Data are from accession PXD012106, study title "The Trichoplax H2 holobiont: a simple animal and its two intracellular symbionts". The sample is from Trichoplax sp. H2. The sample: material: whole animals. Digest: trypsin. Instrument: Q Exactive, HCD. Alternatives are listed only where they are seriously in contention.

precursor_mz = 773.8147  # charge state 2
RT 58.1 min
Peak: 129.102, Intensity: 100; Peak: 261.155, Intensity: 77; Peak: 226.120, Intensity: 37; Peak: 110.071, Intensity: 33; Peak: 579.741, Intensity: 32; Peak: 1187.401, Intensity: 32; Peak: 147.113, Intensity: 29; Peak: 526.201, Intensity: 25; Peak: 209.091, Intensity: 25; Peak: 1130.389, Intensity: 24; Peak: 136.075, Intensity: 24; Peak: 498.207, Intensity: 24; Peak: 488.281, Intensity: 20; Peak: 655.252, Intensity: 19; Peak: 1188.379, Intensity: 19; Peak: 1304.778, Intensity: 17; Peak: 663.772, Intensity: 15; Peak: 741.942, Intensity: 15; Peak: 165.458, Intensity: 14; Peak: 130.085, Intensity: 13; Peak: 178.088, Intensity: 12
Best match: [-17.0265]-QNYHEDC[+57.0215]EAGVNK, probability 0.99
Modified residues: cyclisation to pyroglutamate on the N-terminus and carbamidomethylation on C7
Chemical formula: C63H91N19O25S
Cleavages seen: 8 of 12
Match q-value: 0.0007
Residues whose order the peaks leave open: Q1-Y3, D6-E8
Fragment matches:
| m/z | ion |
|---|---|
| 129.10 | y1-H2O |
| 261.16 | y2 |
| 110.07 | immonium H |
| 579.74 | y10^2 |
| 1187.40 | b10 |
| 147.11 | y1 |
| 526.20 | b4 |
| 1130.39 | b9 |
| 136.08 | immonium Y |
| 498.21 | a4 |
| 488.28 | y5 |
| 655.25 | b5 |
| 130.09 | y1-NH3 |